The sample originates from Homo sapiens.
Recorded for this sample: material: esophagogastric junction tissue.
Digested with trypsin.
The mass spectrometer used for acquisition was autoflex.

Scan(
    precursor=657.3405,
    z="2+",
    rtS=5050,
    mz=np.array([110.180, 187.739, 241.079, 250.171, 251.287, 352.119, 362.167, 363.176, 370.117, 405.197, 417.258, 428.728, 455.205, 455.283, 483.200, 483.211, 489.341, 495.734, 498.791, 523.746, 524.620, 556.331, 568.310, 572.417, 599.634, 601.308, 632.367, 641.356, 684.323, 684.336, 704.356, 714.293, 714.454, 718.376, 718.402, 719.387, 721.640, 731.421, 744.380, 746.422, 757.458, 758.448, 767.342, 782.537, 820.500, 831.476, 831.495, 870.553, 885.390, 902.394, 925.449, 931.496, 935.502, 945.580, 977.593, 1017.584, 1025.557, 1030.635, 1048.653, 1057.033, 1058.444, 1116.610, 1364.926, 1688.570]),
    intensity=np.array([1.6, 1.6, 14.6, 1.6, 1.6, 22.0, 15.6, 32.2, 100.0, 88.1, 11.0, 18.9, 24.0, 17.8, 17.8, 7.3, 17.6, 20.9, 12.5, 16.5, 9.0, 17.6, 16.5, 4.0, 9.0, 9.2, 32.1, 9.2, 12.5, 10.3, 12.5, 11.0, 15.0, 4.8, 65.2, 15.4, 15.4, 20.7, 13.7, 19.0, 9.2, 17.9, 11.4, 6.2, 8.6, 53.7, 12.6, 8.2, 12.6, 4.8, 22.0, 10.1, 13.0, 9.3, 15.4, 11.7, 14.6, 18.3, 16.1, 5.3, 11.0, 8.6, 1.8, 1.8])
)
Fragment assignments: {"405.197": "y3", "718.402": "y6", "831.476": "y7", "352.119": "b3-H2O", "241.079": "b2", "483.211": "b4"}
Peptide matches: {"(-17.03)-QEEILSILEEK": "90%"}
Modified residues: cyclisation to pyroglutamate on the N-terminus
Calculated monoisotopic mass: 1312.6762 Da
Mass error: -7.4 ppm
Bond coverage: 4 of 10
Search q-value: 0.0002
Species: Homo sapiens
Residues whose order the peaks leave open: Q1-E2, E3-I4, S6-L8, E9-K11